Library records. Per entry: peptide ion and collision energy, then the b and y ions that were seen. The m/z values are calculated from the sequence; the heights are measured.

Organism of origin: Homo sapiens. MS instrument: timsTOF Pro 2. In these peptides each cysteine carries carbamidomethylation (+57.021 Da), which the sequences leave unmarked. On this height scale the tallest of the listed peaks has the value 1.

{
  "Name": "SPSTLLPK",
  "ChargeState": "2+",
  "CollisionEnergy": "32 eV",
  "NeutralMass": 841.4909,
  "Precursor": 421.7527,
  "mz_values": [244.166, 357.250, 373.172, 470.334, 571.381, 599.340, 658.413, 755.466],
  "intensity_values": [1.00, 0.88, 0.53, 0.31, 0.84, 0.59, 0.84, 0.55],
  "assignment": ["y2", "y3", "b4", "y4", "y5", "b6", "y6", "y7"]
}

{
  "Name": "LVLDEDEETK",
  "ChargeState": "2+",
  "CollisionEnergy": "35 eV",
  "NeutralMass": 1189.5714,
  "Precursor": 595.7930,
  "mz_values": [377.203, 621.273, 750.315, 865.342, 978.426],
  "intensity_values": [0.88, 0.10, 0.49, 0.37, 1.00],
  "assignment": ["y3", "y5", "y6", "y7", "y8"]
}

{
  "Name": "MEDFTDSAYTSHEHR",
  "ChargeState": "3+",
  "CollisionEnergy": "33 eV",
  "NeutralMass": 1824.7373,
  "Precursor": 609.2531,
  "mz_values": [333.159, 376.117, 441.220, 578.279, 665.311, 725.821, 766.359, 783.334, 929.422, 1000.460, 1087.492, 1202.518],
  "intensity_values": [0.63, 0.77, 0.69, 0.38, 0.47, 0.61, 1.00, 0.21, 0.47, 0.46, 0.45, 0.21],
  "assignment": ["y5^2+", "b3", "y3", "y4", "y5", "y12^2+", "y6", "y13^2+", "y7", "y8", "y9", "y10"]
}